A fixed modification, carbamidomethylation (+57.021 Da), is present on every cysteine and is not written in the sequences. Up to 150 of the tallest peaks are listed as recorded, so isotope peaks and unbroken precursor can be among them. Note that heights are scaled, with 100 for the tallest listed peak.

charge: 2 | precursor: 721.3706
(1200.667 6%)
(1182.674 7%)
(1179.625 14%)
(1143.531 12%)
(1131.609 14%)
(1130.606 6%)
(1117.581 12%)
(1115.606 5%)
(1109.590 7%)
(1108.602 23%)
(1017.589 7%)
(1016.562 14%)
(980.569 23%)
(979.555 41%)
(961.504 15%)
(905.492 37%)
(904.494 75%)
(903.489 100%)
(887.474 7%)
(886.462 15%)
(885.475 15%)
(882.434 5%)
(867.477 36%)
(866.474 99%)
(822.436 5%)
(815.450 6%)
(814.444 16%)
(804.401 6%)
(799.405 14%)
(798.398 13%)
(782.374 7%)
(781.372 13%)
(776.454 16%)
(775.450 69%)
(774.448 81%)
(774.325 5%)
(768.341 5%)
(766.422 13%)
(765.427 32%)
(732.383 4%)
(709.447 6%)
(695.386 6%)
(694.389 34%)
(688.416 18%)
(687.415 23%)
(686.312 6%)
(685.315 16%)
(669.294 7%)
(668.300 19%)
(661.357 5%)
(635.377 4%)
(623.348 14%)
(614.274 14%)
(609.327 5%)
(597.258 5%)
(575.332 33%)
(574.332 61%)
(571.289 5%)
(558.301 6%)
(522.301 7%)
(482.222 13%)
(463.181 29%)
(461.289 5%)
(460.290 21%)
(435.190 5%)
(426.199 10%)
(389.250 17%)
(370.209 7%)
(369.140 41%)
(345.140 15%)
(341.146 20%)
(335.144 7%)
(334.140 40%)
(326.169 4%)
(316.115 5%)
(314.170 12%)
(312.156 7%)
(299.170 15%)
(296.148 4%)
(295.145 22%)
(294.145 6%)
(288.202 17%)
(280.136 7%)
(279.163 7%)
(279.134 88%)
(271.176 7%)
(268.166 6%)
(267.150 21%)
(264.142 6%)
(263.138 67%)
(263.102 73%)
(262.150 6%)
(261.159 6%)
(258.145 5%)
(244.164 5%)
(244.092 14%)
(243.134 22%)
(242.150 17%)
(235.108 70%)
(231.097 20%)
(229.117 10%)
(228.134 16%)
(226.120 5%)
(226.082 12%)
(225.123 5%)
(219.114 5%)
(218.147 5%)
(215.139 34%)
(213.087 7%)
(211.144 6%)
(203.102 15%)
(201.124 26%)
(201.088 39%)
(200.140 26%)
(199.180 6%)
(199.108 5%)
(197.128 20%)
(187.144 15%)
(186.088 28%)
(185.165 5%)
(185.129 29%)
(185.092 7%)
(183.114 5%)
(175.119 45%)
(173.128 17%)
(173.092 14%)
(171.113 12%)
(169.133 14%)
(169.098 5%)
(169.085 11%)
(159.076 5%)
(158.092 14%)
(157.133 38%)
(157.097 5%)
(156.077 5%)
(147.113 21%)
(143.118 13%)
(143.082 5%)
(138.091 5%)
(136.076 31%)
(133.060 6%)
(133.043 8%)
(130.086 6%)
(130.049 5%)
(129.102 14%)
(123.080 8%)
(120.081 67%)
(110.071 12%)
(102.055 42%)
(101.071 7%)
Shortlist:
  DFAEITAATFLSR	99%
Modifications: none | Formula: C65H100N16O21 | Theoretical neutral mass: 1440.7249 Da | Intensity explained: 26% | Bonds covered: 10 of 12 | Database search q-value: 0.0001 | Species: Giardia intestinalis | Precursor neutral mass: 1440.727 Da | Order not shown by the fragments: D1-F2, F10-L11
Peaks accounted for: y1 +R 175.119, y2 +S 262.150, y4 +FL 522.301, y5 +T 623.348, y6 +A 694.389, y7 +A 765.427, y8 +T 866.474, y9 +I 979.555, y10 +E 1108.602, y11 +A 1179.625, b2 +DF 263.102, b3 +A 334.140, b4 +E 463.181, y1-NH3 158.092, a2 235.108, a4 435.190, internal AEI 314.170, immonium E 102.055, immonium F 120.081, b3 isotope 335.144, y6 isotope 695.386, y8 isotope 867.477

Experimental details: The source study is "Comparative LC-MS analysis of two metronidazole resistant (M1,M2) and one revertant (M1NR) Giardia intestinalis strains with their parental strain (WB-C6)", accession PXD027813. The sample derives from Giardia lamblia ATCC 50803. Sample conditions: material: trophozoite cells; medium: TYI-S-33; strain: WB-C6; genotype: parental, metronidazole sensitive. The digesting enzyme was trypsin. Recorded with HCD fragmentation (instrument: Q Exactive Plus).